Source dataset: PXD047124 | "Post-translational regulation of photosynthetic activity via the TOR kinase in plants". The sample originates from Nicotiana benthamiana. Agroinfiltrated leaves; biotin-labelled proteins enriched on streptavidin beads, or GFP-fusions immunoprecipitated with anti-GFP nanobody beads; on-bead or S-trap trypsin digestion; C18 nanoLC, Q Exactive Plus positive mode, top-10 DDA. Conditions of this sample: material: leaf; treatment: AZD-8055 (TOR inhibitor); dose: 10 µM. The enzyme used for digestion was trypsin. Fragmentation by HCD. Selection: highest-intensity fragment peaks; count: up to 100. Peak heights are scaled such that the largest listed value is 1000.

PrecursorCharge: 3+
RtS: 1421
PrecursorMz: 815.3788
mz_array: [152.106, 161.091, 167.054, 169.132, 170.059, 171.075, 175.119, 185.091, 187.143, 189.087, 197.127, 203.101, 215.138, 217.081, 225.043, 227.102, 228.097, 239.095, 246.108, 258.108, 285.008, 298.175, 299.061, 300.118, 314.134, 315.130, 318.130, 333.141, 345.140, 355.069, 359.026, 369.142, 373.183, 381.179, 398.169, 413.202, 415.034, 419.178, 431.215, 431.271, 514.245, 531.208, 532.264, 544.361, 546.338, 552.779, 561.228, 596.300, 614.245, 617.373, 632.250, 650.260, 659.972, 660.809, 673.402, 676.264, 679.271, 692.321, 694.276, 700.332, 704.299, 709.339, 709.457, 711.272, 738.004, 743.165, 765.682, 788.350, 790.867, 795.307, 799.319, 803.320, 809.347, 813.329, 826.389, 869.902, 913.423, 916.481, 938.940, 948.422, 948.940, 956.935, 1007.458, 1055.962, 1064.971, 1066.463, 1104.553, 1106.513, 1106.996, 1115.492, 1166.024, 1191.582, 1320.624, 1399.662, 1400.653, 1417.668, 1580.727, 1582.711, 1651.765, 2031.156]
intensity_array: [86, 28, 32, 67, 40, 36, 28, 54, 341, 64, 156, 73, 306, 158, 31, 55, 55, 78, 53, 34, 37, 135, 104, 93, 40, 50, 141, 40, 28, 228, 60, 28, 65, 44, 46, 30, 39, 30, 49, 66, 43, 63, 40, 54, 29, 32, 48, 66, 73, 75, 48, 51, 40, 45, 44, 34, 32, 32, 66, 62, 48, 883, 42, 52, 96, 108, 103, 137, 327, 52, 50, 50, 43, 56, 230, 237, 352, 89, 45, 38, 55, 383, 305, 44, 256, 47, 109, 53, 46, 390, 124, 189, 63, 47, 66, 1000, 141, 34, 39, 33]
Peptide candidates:
1. LTTDTSSSAYPESGMNEELRQK (confidence 0.99)
Modifications: none
Chemical formula: C100H162N28O41S
Precursor error: -1.1 ppm
Matched intensity: 74%
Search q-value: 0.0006
Protein: U2 snRNP-associated SURP motif-containing protein-like isoform X1 (LOC104237734, A0A1U7XUS8)
Observed mass: 2443.115 Da
Residues whose order the peaks leave open: G14-M15, N16-E17, R20-K22
Ion assignments:
| m/z | ion |
|---|---|
| 161.091 | internal-TS-CO |
| 171.075 | internal-TS-H2O |
| 185.091 | internal-TT-H2O |
| 187.143 | a2 |
| 189.087 | internal-TS |
| 197.127 | b2-H2O |
| 203.101 | internal-TT |
| 215.138 | b2 |
| 217.081 | internal-TD |
| 227.102 | internal-PE |
| 228.097 | internal-SSA-H2O |
| 246.108 | internal-SSA |
| 298.175 | b3-H2O |
| 300.118 | internal-TTD-H2O |
| 314.134 | internal-PES |
| 318.130 | internal-TTD |
| 333.141 | internal-SSSA |
| 413.202 | b4-H2O |
| 419.178 | internal-TTDT |
| 431.215 | b4 |
| 431.271 | y3 |
| 514.245 | b5-H2O |
| 532.264 | b5 |
| 544.361 | y4 |
| 552.779 | y9²⁺ |
| 596.300 | y10²⁺ |
| 660.809 | y11²⁺ |
| 673.402 | y5 |
| 700.332 | y12-H2O²⁺ |
| 709.339 | y12²⁺ |
| 790.867 | y13²⁺ |
| 826.389 | y14²⁺ |
| 869.902 | y15²⁺ |
| 913.423 | y16²⁺ |
| 916.481 | y7 |
| 948.422 | y17-NH3²⁺ |
| 956.935 | y17²⁺ |
| 1007.458 | y18²⁺ |
| 1055.962 | y19-H2O²⁺ |
| 1064.971 | y19²⁺ |
| 1104.553 | y9 |
| 1106.513 | b11-H2O |
| 1106.996 | y20-NH3²⁺ |
| 1115.492 | y20²⁺ |
| 1166.024 | y21²⁺ |
| 1191.582 | y10 |
| 1320.624 | y11 |
| 1399.662 | y12-H2O |
| 1400.653 | y12-NH3 |
| 1417.668 | y12 |
| 1580.727 | y13 |
| 1651.765 | y14 |